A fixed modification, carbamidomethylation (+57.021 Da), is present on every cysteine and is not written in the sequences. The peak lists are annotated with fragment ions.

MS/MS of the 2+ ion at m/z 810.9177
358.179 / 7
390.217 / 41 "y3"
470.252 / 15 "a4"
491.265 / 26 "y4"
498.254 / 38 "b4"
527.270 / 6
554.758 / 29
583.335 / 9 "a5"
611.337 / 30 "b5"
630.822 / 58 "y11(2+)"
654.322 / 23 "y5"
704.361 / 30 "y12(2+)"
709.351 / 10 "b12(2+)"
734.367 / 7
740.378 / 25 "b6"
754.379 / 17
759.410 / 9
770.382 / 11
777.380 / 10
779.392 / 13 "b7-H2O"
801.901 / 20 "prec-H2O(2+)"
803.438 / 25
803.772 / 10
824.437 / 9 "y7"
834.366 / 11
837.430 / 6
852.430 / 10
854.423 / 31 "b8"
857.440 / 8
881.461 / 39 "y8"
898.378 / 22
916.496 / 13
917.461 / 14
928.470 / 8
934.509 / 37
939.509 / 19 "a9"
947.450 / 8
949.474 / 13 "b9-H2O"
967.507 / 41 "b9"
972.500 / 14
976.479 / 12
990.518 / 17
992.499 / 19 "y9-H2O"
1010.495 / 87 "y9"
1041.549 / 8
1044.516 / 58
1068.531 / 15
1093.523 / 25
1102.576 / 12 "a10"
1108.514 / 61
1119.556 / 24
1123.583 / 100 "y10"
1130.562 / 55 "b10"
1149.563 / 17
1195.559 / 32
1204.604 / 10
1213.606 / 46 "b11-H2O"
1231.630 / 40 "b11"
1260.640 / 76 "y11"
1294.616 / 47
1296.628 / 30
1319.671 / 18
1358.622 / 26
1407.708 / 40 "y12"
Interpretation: NVFHLEGGIYTWGK
Estimated probability: 0.99
Modifications: none; Calculated mass: 1619.8096 Da; Mass error: +6.9 ppm; Matched intensity: 59%; Cleavages seen: 11 of 13; Order not shown by the fragments: N1-V2, G13-K14

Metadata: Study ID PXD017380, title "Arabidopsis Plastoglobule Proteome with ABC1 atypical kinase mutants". The sample material stems from Arabidopsis thaliana. Protease: trypsin. The experiment used Q Exactive as its mass spectrometer.